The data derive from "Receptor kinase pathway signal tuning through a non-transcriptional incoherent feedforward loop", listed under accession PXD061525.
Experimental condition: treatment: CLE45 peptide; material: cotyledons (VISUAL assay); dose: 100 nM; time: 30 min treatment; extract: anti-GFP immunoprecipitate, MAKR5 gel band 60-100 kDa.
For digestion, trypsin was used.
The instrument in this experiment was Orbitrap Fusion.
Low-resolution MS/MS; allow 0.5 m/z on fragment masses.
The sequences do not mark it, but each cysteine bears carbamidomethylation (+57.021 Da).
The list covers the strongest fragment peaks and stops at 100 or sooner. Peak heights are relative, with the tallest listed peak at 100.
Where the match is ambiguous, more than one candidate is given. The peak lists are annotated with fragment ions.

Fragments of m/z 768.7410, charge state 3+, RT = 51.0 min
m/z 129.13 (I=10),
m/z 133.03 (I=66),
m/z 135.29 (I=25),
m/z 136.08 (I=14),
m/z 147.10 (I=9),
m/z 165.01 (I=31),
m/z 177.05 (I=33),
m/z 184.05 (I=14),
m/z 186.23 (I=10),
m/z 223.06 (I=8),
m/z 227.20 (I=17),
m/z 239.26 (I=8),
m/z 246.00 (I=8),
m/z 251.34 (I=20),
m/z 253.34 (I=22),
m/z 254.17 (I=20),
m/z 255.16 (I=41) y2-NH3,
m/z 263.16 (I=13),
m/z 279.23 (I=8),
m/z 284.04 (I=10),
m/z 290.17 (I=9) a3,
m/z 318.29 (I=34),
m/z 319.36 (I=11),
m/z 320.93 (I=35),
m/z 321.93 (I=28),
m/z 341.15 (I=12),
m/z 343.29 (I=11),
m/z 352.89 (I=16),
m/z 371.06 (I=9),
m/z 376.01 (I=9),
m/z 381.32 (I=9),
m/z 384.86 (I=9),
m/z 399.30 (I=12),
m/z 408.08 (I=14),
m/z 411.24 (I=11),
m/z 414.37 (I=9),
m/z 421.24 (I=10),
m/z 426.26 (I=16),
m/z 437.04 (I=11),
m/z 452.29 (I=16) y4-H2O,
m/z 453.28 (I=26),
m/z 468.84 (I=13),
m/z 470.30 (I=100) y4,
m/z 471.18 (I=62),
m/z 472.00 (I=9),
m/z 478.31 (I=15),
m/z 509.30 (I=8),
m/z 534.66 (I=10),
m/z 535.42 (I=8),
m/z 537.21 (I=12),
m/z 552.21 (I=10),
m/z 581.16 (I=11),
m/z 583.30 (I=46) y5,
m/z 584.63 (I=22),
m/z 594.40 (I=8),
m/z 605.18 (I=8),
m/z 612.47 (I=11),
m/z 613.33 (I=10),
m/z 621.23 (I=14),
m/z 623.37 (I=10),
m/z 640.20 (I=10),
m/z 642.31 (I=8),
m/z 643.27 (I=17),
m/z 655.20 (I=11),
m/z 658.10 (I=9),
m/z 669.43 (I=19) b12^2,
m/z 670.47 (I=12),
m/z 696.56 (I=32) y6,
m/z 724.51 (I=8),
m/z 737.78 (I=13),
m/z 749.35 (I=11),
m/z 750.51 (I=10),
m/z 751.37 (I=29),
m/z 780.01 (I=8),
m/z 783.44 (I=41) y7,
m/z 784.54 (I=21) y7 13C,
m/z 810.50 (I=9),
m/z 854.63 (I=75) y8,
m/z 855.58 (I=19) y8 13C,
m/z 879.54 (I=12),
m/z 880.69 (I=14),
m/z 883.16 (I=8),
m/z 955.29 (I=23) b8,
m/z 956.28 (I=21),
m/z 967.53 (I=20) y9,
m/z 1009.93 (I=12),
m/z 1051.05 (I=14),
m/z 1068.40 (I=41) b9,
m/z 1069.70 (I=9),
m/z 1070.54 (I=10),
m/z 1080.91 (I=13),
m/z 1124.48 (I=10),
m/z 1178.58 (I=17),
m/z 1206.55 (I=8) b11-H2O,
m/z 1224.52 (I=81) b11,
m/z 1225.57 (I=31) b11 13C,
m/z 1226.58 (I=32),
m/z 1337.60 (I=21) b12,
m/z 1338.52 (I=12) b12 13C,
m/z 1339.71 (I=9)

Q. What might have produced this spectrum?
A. YPGYMNNDLVGLLASLIPTPR
How sure: near certain, 99%

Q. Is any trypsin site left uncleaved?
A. Count: 0.

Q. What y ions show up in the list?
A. y4, y5, y6, y7, y8 and y9.